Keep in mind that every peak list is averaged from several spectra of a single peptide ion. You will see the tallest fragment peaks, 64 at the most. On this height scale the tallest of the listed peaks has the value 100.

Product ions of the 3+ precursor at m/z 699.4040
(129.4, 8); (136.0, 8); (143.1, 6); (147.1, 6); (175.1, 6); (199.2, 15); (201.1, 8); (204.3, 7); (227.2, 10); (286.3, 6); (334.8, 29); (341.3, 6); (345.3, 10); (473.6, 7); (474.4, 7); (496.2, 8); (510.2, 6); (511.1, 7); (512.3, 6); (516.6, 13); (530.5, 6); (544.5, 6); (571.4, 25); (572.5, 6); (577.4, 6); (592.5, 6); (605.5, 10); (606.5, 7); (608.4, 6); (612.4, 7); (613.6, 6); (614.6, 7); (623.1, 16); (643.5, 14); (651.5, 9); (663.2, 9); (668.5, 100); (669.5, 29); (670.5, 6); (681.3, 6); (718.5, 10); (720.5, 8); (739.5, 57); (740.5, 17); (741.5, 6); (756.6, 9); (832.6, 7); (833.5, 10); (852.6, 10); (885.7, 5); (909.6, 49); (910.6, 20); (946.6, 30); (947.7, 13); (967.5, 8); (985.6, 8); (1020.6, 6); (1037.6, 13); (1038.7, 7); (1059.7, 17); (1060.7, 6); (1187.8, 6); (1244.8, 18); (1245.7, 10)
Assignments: [(175.1, "y1"), (345.3, "y3"), (474.4, "y4"), (571.4, "y5"), (286.3, "y5^2"), (668.5, "y6"), (334.8, "y6^2"), (739.5, "y7"), (852.6, "y8"), (909.6, "y9"), (1037.6, "y10"), (227.2, "b2"), (605.5, "b5"), (718.5, "b6"), (832.6, "b7"), (946.6, "b8"), (1059.7, "b9"), (530.5, "b9^2"), (1187.8, "b10"), (1244.8, "b11"), (623.1, "b11^2"), (651.5, "y6-17"), (1020.6, "y10-17"), (199.2, "a2"), (577.4, "a5"), (572.5, "y5 13C"), (669.5, "y6 13C"), (740.5, "y7 13C"), (910.6, "y9 13C"), (947.7, "b8 13C"), (1038.7, "y10 13C"), (1060.7, "b9 13C"), (1245.7, "b11 13C")]
Best candidate: LIQLHINNLQGIAPPEIGR (0.99)
PTMs: none
Formula: C94H158N28O26
Matched intensity: 72%

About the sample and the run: Sample species: Zea mays. Spectra were acquired by HCD fragmentation. Fragment masses are of low resolution, good to about 0.5 m/z.